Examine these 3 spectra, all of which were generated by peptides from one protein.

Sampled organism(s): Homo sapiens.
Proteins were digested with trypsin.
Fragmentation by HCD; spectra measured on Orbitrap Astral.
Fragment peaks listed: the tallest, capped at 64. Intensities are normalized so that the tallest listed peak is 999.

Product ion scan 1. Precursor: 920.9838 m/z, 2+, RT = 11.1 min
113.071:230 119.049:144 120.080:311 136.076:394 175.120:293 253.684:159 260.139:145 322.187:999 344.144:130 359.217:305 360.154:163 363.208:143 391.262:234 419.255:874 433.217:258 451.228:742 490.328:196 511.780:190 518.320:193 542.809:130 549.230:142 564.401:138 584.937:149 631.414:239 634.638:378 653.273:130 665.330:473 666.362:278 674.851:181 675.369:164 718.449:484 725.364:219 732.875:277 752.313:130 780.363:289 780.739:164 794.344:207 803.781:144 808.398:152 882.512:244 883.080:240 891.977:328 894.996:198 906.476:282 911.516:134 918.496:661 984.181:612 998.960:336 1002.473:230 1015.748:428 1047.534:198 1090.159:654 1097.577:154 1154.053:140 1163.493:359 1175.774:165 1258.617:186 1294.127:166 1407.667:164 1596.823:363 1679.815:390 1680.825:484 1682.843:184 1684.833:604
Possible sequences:
1. [TMTpro]-NVISLTEDVDEFR - 0.99
Ion assignments:
immonium F 120.080
y1 175.120
y2 322.187
int. EDV 344.144
a1 391.262
b1 419.255
y3-H2O 433.217
y3 451.228
a2 490.328
b2 518.320
y4-NH3 549.230
b3 631.414
y5 665.330
b4 718.449
y6 780.363

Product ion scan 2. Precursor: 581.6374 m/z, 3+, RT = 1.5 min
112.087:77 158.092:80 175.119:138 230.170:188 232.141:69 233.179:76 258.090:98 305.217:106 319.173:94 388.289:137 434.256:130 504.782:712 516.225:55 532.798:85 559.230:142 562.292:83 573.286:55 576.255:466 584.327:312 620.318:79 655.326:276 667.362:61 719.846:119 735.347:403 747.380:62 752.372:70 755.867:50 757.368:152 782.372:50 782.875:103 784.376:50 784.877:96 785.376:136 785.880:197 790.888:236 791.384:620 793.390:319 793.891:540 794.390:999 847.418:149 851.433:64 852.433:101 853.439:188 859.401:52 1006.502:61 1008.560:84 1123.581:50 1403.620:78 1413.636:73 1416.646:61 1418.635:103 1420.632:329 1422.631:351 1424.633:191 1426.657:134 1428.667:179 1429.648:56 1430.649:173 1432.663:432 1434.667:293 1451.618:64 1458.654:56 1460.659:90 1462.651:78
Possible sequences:
1. [TMTpro]-EGEDK[TMTpro]PC[Carbamidomethyl]SGR - 0.99
Ion assignments:
immonium R-NH3 112.087
y1-NH3 158.092
y1 175.119
y2 232.141
y3 319.173
b1 434.256
y6++ 504.782
y5-NH3 559.230
y7++ 562.292
y5 576.255
b5++ 584.327
b3 620.318
y9++ 655.326
b4 735.347
b8-H2O++ 747.380
y6 1008.560
y7 1123.581

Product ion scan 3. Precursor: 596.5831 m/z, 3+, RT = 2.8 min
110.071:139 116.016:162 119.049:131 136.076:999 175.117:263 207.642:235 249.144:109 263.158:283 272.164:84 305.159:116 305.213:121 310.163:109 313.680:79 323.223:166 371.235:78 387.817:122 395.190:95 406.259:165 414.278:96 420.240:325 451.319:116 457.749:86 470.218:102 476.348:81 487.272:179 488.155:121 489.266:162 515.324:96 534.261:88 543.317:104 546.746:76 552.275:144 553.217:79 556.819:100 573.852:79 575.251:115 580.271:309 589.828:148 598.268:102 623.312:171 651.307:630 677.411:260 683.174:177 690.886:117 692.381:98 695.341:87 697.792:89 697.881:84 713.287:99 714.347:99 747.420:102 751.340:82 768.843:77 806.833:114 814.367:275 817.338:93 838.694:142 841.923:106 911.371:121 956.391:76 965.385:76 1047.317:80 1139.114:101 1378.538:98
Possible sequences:
1. [TMTpro]-DC[Carbamidomethyl]AYC[Carbamidomethyl]TDEM[Oxidation]FR - 0.99
Ion assignments:
immonium Y 136.076
y1 175.117
y2-NH3 305.159
whole tag 305.213
b1 420.240
y4-CH4SO 534.261
a2 552.275
parent-CH4SO+++ 575.251
b2 580.271
y4 598.268
a3 623.312
b3 651.307
y5 713.287
b4 814.367
b5-H2O 956.391

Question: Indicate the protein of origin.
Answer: Integrin beta-4 (ITGB4, P16144).